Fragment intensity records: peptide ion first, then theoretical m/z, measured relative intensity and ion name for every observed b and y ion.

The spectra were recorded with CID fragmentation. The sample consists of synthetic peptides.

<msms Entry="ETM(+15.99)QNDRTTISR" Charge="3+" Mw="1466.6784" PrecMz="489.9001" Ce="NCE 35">
<mzs>238.645 262.151 367.219 375.235 424.733 476.283 481.754 545.784 577.330 619.301</mzs>
<intensities>37 148 185 444 333 259 666 999 148 185</intensities>
<ion>"y_4++" "y_2" "y_6++" "y_3" "y_7++" "y_4" "y_8++" "y_9++" "y_5" "y_10++"</ion>
</msms>

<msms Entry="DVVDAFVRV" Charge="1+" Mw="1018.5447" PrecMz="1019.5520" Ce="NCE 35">
<mzs>373.256 429.198 500.235 520.324 591.361 647.304 706.388 746.372 805.457 902.473 904.525</mzs>
<intensities>30 20 30 20 999 50 30 30 110 250 719</intensities>
<ion>"y_3" "b_4" "b_5" "y_4" "y_5" "b_6" "y_6" "b_7" "y_7" "b_8" "y_8"</ion>
</msms>

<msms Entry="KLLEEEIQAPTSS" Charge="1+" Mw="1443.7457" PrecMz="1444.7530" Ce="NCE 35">
<mzs>613.356 742.398 855.482 983.541 1054.578 1339.710</mzs>
<intensities>64 129 258 258 999 32</intensities>
<ion>"b_5" "b_6" "b_7" "b_8" "b_9" "b_12"</ion>
</msms>

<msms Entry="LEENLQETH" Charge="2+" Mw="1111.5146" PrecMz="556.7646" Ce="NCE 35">
<mzs>243.134 257.124 257.616 371.180 372.177 386.167 435.701 486.219 500.223 514.226 599.304 627.310 727.362 741.353 856.405 870.395 957.452 999.438</mzs>
<intensities>390 80 20 60 90 280 70 150 100 410 210 160 120 300 70 999 40 80</intensities>
<ion>"b_2" "y_2" "y_4++" "y_6++" "b_3" "y_3" "y_7++" "b_4" "y_8++" "y_4" "b_5" "y_5" "b_6" "y_6" "b_7" "y_7" "b_8" "y_8"</ion>
</msms>

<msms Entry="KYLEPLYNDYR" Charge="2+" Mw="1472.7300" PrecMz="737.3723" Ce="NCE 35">
<mzs>292.166 338.182 405.250 470.730 534.292 535.251 567.252 673.325 730.315 843.400 907.492 940.452 1069.495 1136.562 1182.579 1345.642</mzs>
<intensities>30 659 30 10 150 30 30 40 40 30 30 999 170 869 250 190</intensities>
<ion>"b_2" "y_2" "b_3" "y_7++" "b_4" "y_8++" "y_4" "y_10++" "y_5" "y_6" "b_7" "y_7" "y_8" "b_9" "y_9" "y_10"</ion>
</msms>

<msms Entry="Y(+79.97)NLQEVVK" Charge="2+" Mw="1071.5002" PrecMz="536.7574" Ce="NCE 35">
<mzs>246.181 345.250 358.080 415.243 471.164 474.292 599.223 602.351 715.435 728.265 827.333 829.478 926.402</mzs>
<intensities>240 180 689 10 699 559 170 849 999 120 290 60 819</intensities>
<ion>"y_2" "y_3" "b_2" "y_7++" "b_3" "y_4" "b_4" "y_5" "y_6" "b_5" "b_6" "y_7" "b_7"</ion>
</msms>

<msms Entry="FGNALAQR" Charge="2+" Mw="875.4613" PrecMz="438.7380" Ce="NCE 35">
<mzs>175.119 205.097 303.178 319.140 336.693 365.204 374.215 390.177 487.299 503.261 558.336 574.298 672.379 702.357 729.400</mzs>
<intensities>90 140 190 220 110 20 939 360 999 240 390 50 350 30 160</intensities>
<ion>"y_1" "b_2" "y_2" "b_3" "y_6++" "y_7++" "y_3" "b_4" "y_4" "b_5" "y_5" "b_6" "y_6" "b_7" "y_7"</ion>
</msms>

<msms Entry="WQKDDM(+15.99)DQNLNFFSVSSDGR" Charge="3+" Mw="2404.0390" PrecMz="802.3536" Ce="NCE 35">
<mzs>232.140 310.654 315.145 347.167 427.704 434.199 443.240 468.182 501.238 521.231 532.211 558.267 589.233 614.801 620.300 645.775 671.823 673.294 702.796 707.332 735.852 776.330 793.366 820.329 849.865 854.400 866.883 893.380 924.397 935.356 942.915 981.910 986.431 1001.469 1029.947 1045.958 1063.415 1087.460 1109.987 1115.512 1177.458 1228.596 1290.542 1342.639 1404.585</mzs>
<intensities>70 10 90 60 30 170 30 20 30 739 30 70 90 60 390 290 100 100 300 999 80 639 270 70 330 989 30 130 10 150 250 10 120 460 30 250 70 260 30 529 50 90 40 60 20</intensities>
<ion>"y_2" "y_6++" "b_2" "y_3" "y_8++" "y_4" "b_3" "b_7++" "y_9++" "y_5" "b_8++" "b_4" "b_9++" "y_11++" "y_6" "b_10++" "y_12++" "b_5" "b_11++" "y_7" "y_13++" "b_12++" "y_14++" "b_6" "b_13++" "y_8" "y_15++" "b_14++" "y_16++" "b_7" "b_15++" "y_17++" "b_16++" "y_9" "b_17++" "y_18++" "b_8" "b_18++" "y_19++" "y_10" "b_9" "y_11" "b_10" "y_12" "b_11"</ion>
</msms>

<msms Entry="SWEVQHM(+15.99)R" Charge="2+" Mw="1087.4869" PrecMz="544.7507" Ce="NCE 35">
<mzs>175.119 274.119 322.154 343.674 403.161 408.195 459.213 501.235 502.230 587.272 630.288 686.340 767.347 815.383 914.383</mzs>
<intensities>42 999 291 42 624 458 583 166 250 791 42 874 250 916 83</intensities>
<ion>"y_1" "b_2" "y_2" "y_5++" "b_3" "y_6++" "y_3" "y_7++" "b_4" "y_4" "b_5" "y_5" "b_6" "y_6" "b_7"</ion>
</msms>

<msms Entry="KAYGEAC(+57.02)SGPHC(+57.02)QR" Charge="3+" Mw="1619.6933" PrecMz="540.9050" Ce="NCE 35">
<mzs>175.119 200.139 300.637 303.178 349.164 363.203 377.674 421.190 462.698 463.208 501.206 511.224 536.724 549.267 579.753 600.267 601.245 620.304 629.756 659.769 697.320 711.288 723.798 746.806 754.341 780.334 841.373 924.388 1001.404 1072.441</mzs>
<intensities>20 20 20 40 40 10 30 60 30 120 40 10 10 20 50 40 40 40 250 20 60 819 40 999 80 10 80 20 30 10</intensities>
<ion>"y_1" "b_2" "y_4++" "y_2" "y_5++" "b_3" "y_6++" "y_7++" "b_9++" "y_3" "y_8++" "b_10++" "y_9++" "b_5" "b_11++" "y_4" "y_10++" "b_6" "y_11++" "b_12++" "y_5" "y_12++" "b_13++" "y_13++" "y_6" "b_7" "y_7" "b_9" "y_8" "y_9"</ion>
</msms>

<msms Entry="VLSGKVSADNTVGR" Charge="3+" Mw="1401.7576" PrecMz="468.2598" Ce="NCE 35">
<mzs>213.160 232.140 273.653 300.192 331.209 357.213 366.685 371.727 410.201 429.240 432.257 459.736 486.261 523.783 536.785 546.299 552.294 584.377 595.810 652.352 661.326 742.446</mzs>
<intensities>180 30 10 20 60 10 10 10 70 70 40 140 10 20 60 50 979 10 999 110 10 30</intensities>
<ion>"b_2" "y_2" "y_5++" "b_3" "y_3" "b_4" "y_7++" "b_8++" "y_8++" "b_9++" "y_4" "y_9++" "b_10++" "y_10++" "b_11++" "y_5" "y_11++" "b_6" "y_12++" "y_13++" "y_6" "b_8"</ion>
</msms>

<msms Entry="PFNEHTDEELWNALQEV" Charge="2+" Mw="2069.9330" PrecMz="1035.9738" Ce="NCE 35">
<mzs>359.171 375.187 485.699 488.271 559.309 625.273 673.352 699.802 726.321 756.823 792.342 841.348 848.884 856.892 859.431 912.913 913.913 970.390 972.515 977.434 987.447 1099.433 1101.557 1212.517 1230.600 1345.627 1398.596 1446.675 1512.639 1583.734 1696.760 1824.819 1826.819</mzs>
<intensities>20 60 20 80 40 40 120 40 80 100 370 170 230 110 240 699 130 160 110 999 20 290 50 519 40 10 529 20 230 280 320 10 10</intensities>
<ion>"b_3" "y_3" "b_8++" "y_4" "y_5" "b_5" "y_6" "b_11++" "b_6" "b_12++" "b_13++" "b_7" "b_14++" "y_14++" "y_7" "b_15++" "y_15++" "b_8" "y_8" "b_16++" "y_16++" "b_9" "y_9" "b_10" "y_10" "y_11" "b_11" "y_12" "b_12" "y_13" "b_14" "b_15" "y_15"</ion>
</msms>

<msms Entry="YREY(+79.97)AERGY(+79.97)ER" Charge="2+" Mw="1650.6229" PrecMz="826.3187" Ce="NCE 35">
<mzs>304.162 320.172 382.144 445.182 446.665 449.214 480.700 524.716 547.191 553.227 602.215 604.213 666.737 674.742 692.244 739.263 744.787 760.314 763.281 889.356 892.324 960.393 1048.425 1105.446 1203.423 1332.466 1348.476 1477.519</mzs>
<intensities>30 440 40 10 40 240 30 40 100 40 60 270 70 40 190 70 110 999 739 30 410 140 220 210 140 70 110 370</intensities>
<ion>"y_2" "b_2" "b_5++" "y_6++" "b_6++" "b_3" "y_7++" "b_7++" "y_3" "b_8++" "y_8++" "y_4" "y_9++" "b_9++" "b_4" "b_10++" "y_10++" "y_5" "b_5" "y_6" "b_6" "y_7" "b_7" "b_8" "y_8" "y_9" "b_9" "b_10"</ion>
</msms>